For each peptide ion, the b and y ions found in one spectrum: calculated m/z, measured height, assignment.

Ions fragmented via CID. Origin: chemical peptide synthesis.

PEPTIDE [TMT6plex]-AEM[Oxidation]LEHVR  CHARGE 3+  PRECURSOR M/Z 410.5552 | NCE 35
(175.119, 444) (y1)
(206.127, 444) (y3++)
(274.187, 444) (y2)
(301.207, 111) (b1)
(327.190, 222) (y5++)
(400.708, 333) (y6++)
(430.250, 666) (b2)
(465.229, 222) (y7++)
(478.739, 444) (b6++)
(528.273, 222) (b7++)
(540.289, 999) (y4)
(577.285, 999) (b3)
(653.373, 333) (y5)
(690.369, 333) (b4)
(819.412, 111) (b5)

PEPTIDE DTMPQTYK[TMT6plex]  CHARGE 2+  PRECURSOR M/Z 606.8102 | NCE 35
(348.122, 20) (b3)
(376.276, 200) (y1)
(433.253, 999) (y5++)
(498.773, 220) (y6++)
(539.339, 130) (y2)
(573.234, 10) (b5)
(640.387, 140) (y3)
(674.281, 50) (b6)
(768.445, 20) (y4)
(837.345, 60) (b7)
(865.498, 200) (y5)

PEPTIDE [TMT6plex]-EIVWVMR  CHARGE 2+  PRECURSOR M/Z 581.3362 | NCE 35
(175.119, 140) (y1)
(306.159, 60) (y2)
(359.213, 360) (b1)
(405.228, 70) (y3)
(472.297, 280) (b2)
(571.365, 490) (b3)
(591.307, 150) (y4)
(690.376, 280) (y5)
(757.445, 769) (b4)
(803.460, 430) (y6)
(856.513, 999) (b5)
(987.553, 380) (b6)

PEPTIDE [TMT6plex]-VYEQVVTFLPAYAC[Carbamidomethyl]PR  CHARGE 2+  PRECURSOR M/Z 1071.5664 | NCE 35
(329.239, 80) (b1)
(432.202, 30) (y3)
(474.242, 10) (y8++)
(492.302, 110) (b2)
(503.239, 50) (y4)
(621.345, 340) (b3)
(666.303, 50) (y5)
(737.340, 50) (y6)
(749.403, 539) (b4)
(761.398, 40) (y13++)
(825.919, 20) (y14++)
(834.393, 929) (y7)
(848.472, 639) (b5)
(907.451, 60) (y15++)
(947.477, 999) (y8)
(1048.588, 280) (b7)
(1094.545, 310) (y9)
(1195.593, 859) (y10)
(1294.661, 579) (y11)
(1308.740, 450) (b9)
(1393.730, 210) (y12)
(1405.793, 20) (b10)
(1476.830, 20) (b11)
(1521.788, 200) (y13)
(1639.893, 10) (b12)
(1650.831, 110) (y14)
(1710.930, 20) (b13)
(1813.894, 260) (y15)
(1870.961, 20) (b14)

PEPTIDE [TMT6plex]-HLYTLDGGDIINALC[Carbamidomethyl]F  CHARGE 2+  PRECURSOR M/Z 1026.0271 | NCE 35
(326.117, 50) (y2)
(367.229, 20) (b1)
(439.201, 40) (y3)
(480.313, 50) (b2)
(601.306, 90) (b9++)
(624.281, 30) (y5)
(643.377, 60) (b3)
(657.848, 100) (b10++)
(714.390, 90) (b11++)
(737.365, 50) (y6)
(744.424, 40) (b4)
(806.930, 999) (b13++)
(850.449, 30) (y7)
(857.508, 90) (b5)
(863.472, 230) (b14++)
(965.476, 40) (y8)
(972.535, 200) (b6)
(1079.519, 30) (y10)
(1086.578, 20) (b8)
(1194.546, 20) (y11)
(1201.605, 70) (b9)
(1314.689, 80) (b10)
(1408.678, 10) (y13)
(1427.773, 100) (b11)
(1541.816, 40) (b12)
(1612.853, 20) (b13)
(1725.937, 30) (b14)

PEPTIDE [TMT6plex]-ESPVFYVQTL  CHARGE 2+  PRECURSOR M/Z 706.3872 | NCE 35
(233.150, 148) (y2)
(359.213, 37) (b1)
(361.208, 222) (y3)
(446.245, 74) (b2)
(460.277, 333) (y4)
(543.298, 222) (b3)
(623.340, 333) (y5)
(642.366, 666) (b4)
(770.408, 296) (y6)
(789.434, 407) (b5)
(869.477, 37) (y7)
(952.498, 999) (b6)
(1051.566, 703) (b7)
(1053.562, 74) (y9)
(1179.625, 333) (b8)

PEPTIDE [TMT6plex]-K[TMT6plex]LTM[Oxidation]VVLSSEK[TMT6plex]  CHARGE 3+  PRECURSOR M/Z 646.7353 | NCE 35
(376.276, 333) (y1)
(401.284, 250) (b3++)
(474.801, 250) (b4++)
(505.318, 250) (y2)
(524.335, 416) (b5++)
(573.870, 833) (b6++)
(592.350, 500) (y3)
(619.847, 333) (y9++)
(630.412, 833) (b7++)
(673.928, 333) (b8++)
(676.389, 83) (y10++)
(679.382, 999) (y4)
(781.965, 166) (b10++)
(792.466, 749) (y5)
(891.535, 500) (y6)

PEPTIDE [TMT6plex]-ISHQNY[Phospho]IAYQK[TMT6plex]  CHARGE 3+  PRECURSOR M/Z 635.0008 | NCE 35
(334.202, 30) (y3++)
(343.254, 20) (b1)
(348.206, 20) (b4++)
(369.721, 10) (y4++)
(376.276, 350) (y1)
(405.227, 90) (b5++)
(426.263, 20) (y5++)
(430.286, 20) (b2)
(504.334, 330) (y2)
(526.742, 519) (b6++)
(547.778, 30) (y6++)
(567.345, 100) (b3)
(583.284, 759) (b7++)
(604.799, 260) (y7++)
(618.802, 999) (b8++)
(667.398, 440) (y3)
(668.829, 160) (y8++)
(695.404, 70) (b4)
(700.334, 180) (b9++)
(737.358, 40) (y9++)
(738.435, 410) (y4)
(764.363, 140) (b10++)
(780.874, 20) (y10++)
(809.447, 10) (b5)
(851.519, 130) (y5)
(1052.476, 20) (b6)
(1094.548, 50) (y6)
(1208.591, 20) (y7)
(1236.598, 30) (b8)

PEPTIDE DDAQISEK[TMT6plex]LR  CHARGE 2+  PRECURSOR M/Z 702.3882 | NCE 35
(231.061, 10) (b2)
(302.098, 30) (b3)
(430.157, 30) (b4)
(431.271, 20) (y5++)
(487.813, 30) (y6++)
(543.241, 70) (b5)
(551.843, 40) (y7++)
(587.361, 999) (y8++)
(615.332, 10) (b9++)
(645.461, 769) (y3)
(774.503, 20) (y4)
(861.536, 100) (y5)
(974.620, 60) (y6)
(1116.573, 20) (b8)
(1229.657, 80) (b9)

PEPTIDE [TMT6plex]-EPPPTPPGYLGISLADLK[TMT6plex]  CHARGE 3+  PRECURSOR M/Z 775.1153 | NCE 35
(359.213, 566) (b1)
(376.276, 782) (y1)
(456.266, 24) (b2)
(489.360, 421) (y2)
(494.816, 24) (y7++)
(523.326, 24) (y8++)
(604.387, 975) (y3)
(650.371, 12) (b4)
(661.400, 48) (y10++)
(675.424, 999) (y4)
(689.911, 24) (y11++)
(738.437, 36) (y12++)
(751.419, 626) (b5)
(786.964, 253) (y13++)
(788.508, 241) (y5)
(848.472, 24) (b6)
(875.540, 301) (y6)
(988.624, 24) (y7)
(1002.546, 12) (b8)
(1045.646, 84) (y8)
(1158.729, 12) (y9)
(1165.609, 72) (b9)
(1278.693, 84) (b10)
(1335.715, 36) (b11)
(1448.799, 60) (b12)